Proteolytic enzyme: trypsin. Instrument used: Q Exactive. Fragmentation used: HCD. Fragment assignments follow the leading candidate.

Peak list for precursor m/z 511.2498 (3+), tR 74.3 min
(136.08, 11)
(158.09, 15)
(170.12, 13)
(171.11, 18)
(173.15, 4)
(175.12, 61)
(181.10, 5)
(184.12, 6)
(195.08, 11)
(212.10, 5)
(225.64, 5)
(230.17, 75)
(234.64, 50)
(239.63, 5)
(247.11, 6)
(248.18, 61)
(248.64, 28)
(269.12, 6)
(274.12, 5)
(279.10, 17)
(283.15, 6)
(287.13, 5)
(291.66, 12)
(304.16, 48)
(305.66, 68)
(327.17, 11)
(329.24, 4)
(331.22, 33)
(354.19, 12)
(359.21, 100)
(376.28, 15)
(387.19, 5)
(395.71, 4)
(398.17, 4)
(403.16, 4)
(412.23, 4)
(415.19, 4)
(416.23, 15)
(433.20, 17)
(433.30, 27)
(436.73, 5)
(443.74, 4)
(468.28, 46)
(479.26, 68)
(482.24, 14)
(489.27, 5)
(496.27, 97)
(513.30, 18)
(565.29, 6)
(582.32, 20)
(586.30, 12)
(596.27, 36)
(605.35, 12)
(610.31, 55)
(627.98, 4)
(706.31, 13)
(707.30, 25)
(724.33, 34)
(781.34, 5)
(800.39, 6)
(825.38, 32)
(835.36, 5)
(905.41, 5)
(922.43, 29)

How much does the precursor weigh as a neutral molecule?
1530.728 Da, which is the difference m/z − 1.00728 multiplied by 3.

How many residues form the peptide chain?
Residue count: 10.

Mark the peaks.
y1 +R (175.12); y2 +E (304.16); y3 +E (433.20); y4 +Y (596.27); y5 +Q (724.33); y6 +T (825.38); y7 +P (922.43); b1 +[TMT6plex]-E (359.21); b2 +H (496.27); b2(2+) (248.64); b3 +N (610.31); b3(2+) (305.66); b4(2+) +P (354.19); y1-17 (158.09); y2-17 (287.13); y3-18 (415.19); y5-18 (706.31); y5-17 (707.30); b2-18(2+) (239.63); b5-18(2+) (395.71); a1 (331.22); a2 (468.28); a3 (582.32); int NP (212.10); int PTQ (327.17); imm(Y) (136.08); cleaved tag (230.17)

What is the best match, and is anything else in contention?
[TMT6plex]-EHNPTQYEER (prob. 99%)

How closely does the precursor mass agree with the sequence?
Calculated m/z 511.2495 implies an error of +0.6 ppm.